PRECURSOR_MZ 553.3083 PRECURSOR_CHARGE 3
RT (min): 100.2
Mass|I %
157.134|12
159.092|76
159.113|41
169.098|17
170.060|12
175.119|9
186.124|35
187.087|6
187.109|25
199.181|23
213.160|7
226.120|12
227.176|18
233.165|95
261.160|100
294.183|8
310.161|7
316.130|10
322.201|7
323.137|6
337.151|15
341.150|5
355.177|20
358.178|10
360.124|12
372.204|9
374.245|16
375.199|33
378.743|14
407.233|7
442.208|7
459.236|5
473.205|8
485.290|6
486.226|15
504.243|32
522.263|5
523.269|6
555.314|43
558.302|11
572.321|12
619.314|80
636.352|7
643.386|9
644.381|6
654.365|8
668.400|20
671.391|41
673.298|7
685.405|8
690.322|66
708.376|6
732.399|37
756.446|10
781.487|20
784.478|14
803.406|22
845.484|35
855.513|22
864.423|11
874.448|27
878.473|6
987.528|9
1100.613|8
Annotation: 261.160 -> y2, 375.199 -> y3, 504.243 -> y4, 690.322 -> y5, 803.406 -> y6, 874.448 -> y7, 987.528 -> y8, 1100.613 -> y9, 187.109 -> b2, 558.302 -> b4, 671.391 -> b5, 784.478 -> b6, 855.513 -> b7, 358.178 -> y3-NH3, 673.298 -> y5-NH3, 337.151 -> y5-NH3^2, 169.098 -> b2-H2O, 355.177 -> b3-H2O, 654.365 -> b5-NH3, 159.113 -> a2, 199.181 -> int LI-CO, 227.176 -> int LI, 316.130 -> int WE, 372.204 -> int WK(+57.02), 459.236 -> int SWK(+57.02), 485.290 -> int WK(+57.02)L, 572.321 -> int SWK(+57.02)L, 159.092 -> imm W
Interpretation: VSWK(+57.02)LIALWENNK
Conf.: fair
Alternatives: (+57.02)-VSWKLIALWENNK [speculative]
The doubt is over which residue is modified.
Observed mass: 1656.903 Da

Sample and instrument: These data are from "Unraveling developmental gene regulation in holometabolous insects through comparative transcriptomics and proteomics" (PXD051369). The specimen is from Bombyx mori. Experimental condition: material: whole animal; time: pupa, day 3 post-pupation; stage: pupa. Proteins were cut into peptides with trypsin. Which instrument and fragmentation? Orbitrap Exploris 480 and HCD.